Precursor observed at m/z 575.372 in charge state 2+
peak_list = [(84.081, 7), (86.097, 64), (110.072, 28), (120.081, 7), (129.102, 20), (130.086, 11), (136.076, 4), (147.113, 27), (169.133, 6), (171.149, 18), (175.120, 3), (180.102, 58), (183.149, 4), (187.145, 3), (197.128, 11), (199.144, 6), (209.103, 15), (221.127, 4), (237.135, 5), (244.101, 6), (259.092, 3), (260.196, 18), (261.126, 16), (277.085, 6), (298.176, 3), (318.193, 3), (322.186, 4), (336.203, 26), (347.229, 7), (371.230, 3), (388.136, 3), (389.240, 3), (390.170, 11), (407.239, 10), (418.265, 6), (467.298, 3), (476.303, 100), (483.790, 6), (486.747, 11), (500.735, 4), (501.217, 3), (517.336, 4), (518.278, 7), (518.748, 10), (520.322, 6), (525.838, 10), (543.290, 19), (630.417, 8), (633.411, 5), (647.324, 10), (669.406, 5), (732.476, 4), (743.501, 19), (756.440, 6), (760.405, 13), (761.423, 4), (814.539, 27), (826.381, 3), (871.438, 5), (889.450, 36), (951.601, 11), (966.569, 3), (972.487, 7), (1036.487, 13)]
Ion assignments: 147.11 y1, 260.20 y2, 347.23 y3, 418.27 y4, 517.34 y5, 630.42 y6, 743.50 y7, 814.54 y8, 951.60 y9, 476.30 y9++, 525.84 y10++, 199.14 b2, 336.20 b3, 407.24 b4, 520.32 b5, 633.41 b6, 732.48 b7, 129.10 y1-H2O, 130.09 y1-NH3, 467.30 y9-H2O++, 318.19 b3-H2O, 171.15 a2, 209.10 internal-HA, 237.14 internal-VH, 322.19 internal-HAI, 371.23 internal-LVAS, 84.08 imm. K-NH3, 86.10 imm. L/I, 110.07 imm. H
Potential peptides:
1. VVHAILVASLK | 0.99
Chemical formula: C54H96N14O13; Calculated monoisotopic mass: 1148.7281 Da; Intensity explained: 60%; Cleavages seen: 10 of 10; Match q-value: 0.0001; Protein: Peroxidase (PSYICH_LOCUS11006, A0A9P0GCZ4); Protein's organism: Psylliodes chrysocephalus; Observed mass: 1148.729 Da
Probable co-eluting peptide: IM(ox)ELEEELK [z=2] - 261.13 b2, 389.24 y3, 390.17 b3, 518.28 y4, 647.32 y5, 760.41 y6, 889.45 y7, 1036.49 y8

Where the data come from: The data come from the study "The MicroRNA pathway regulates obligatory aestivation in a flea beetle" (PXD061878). Origin (species): Psylliodes chrysocephalus. Sample conditions: material: whole body, adult females (pool of 4). Enzyme used for proteolysis: trypsin. These are HCD spectra acquired on Q Exactive.